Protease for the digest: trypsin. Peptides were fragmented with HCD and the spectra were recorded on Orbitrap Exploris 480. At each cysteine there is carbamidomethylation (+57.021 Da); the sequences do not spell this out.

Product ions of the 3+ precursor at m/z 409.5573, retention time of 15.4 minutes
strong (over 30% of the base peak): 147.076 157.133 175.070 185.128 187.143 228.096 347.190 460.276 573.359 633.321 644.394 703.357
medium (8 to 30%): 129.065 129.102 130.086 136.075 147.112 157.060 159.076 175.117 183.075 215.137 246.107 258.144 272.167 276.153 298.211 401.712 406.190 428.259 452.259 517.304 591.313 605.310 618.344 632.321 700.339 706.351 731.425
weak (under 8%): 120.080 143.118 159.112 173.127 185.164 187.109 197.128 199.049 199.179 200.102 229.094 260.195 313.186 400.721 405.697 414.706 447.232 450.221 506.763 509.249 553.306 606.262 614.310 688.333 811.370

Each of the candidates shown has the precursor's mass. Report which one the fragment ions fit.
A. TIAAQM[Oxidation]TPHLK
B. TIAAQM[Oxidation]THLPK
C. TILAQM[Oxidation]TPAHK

C
Tally of matched b and y ions: 4 for A, 3 for B and 8 for C.

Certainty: 0.99
Peak assignments: 129.102 = y(1)-H2O, 130.086 = y(1)-NH3, 147.112 = y(1), 187.143 = a(2), 197.128 = b(2)-H2O, 215.137 = b(2), 298.211 = int(ILA), 313.186 = int(LAQ), 405.697 = y(7)-H2O++, 406.190 = y(7)-NH3++, 414.706 = y(7)++, 450.221 = y(8)++, 452.259 = y(4), 506.763 = y(9)++, 553.306 = y(5), 700.339 = y(6), 811.370 = y(7)-NH3